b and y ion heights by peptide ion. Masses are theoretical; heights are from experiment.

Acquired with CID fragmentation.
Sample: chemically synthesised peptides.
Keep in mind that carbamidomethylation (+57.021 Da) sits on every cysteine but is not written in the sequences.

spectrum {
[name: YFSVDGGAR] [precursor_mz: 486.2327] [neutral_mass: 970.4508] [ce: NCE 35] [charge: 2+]
Mass,Intensity,annotation
311.14,40,b2
360.20,7,y4
398.17,7,b3
475.23,14,y5
574.29,9,y6
612.27,4,b5
661.33,100,y7
808.39,3,y8
}

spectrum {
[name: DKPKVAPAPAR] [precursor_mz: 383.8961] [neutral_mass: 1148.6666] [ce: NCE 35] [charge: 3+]
Mass,Intensity,annotation
171.09,1,b3++
172.11,5,y3++
175.12,2,y1
244.13,5,b2
246.16,2,y2
256.15,55,y5++
284.68,2,b5++
291.67,9,y6++
320.19,15,b6++
341.18,9,b3
343.21,43,y3
368.72,6,b7++
404.24,15,b8++
405.25,3,y8++
414.25,11,y4
453.78,100,y9++
469.28,5,b4
511.30,44,y5
568.35,3,b5
582.34,6,y6
639.38,12,b6
681.40,7,y7
807.47,2,b8
}

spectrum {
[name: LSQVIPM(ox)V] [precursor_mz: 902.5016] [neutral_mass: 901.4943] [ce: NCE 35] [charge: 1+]
Mass,Intensity,annotation
265.12,1,y2
329.18,2,b3
362.17,100,y3
428.25,10,b4
475.26,6,y4
541.33,35,b5
574.33,2,y5
638.39,2,b6
702.39,2,y6
785.42,11,b7
}

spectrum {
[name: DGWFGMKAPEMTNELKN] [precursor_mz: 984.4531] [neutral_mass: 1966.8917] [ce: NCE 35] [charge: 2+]
Mass,Intensity,annotation
359.14,5,b3
374.24,4,y3
503.28,2,y4
506.20,2,b4
538.26,2,y9++
563.22,4,b5
573.78,1,y10++
617.33,3,y5
625.77,1,b11++
637.82,2,y11++
676.29,7,b12++
694.27,12,b6
703.34,4,y12++
718.37,6,y6
731.86,3,y13++
733.32,2,b13++
797.84,29,b14++
805.39,14,y14++
822.36,7,b7
849.41,10,y7
854.38,14,b15++
893.40,45,b8
898.43,6,y15++
918.43,47,b16++
926.94,100,y16++
1075.51,48,y9
1119.49,12,b10
1146.55,31,y10
1250.53,10,b11
1274.64,15,y11
1351.58,7,b12
1405.68,3,y12
1462.70,9,y13
1465.62,3,b13
1594.67,15,b14
1609.77,2,y14
1707.75,19,b15
}

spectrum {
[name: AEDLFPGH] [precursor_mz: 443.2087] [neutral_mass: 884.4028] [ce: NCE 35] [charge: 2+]
Mass,Intensity,annotation
156.08,5,y1
201.09,41,b2
213.10,3,y2
229.11,1,y4++
310.15,52,y3
316.11,27,b3
343.17,9,y6++
407.69,6,y7++
429.20,43,b4
457.22,70,y4
570.30,21,y5
576.27,33,b5
673.32,2,b6
685.33,100,y6
}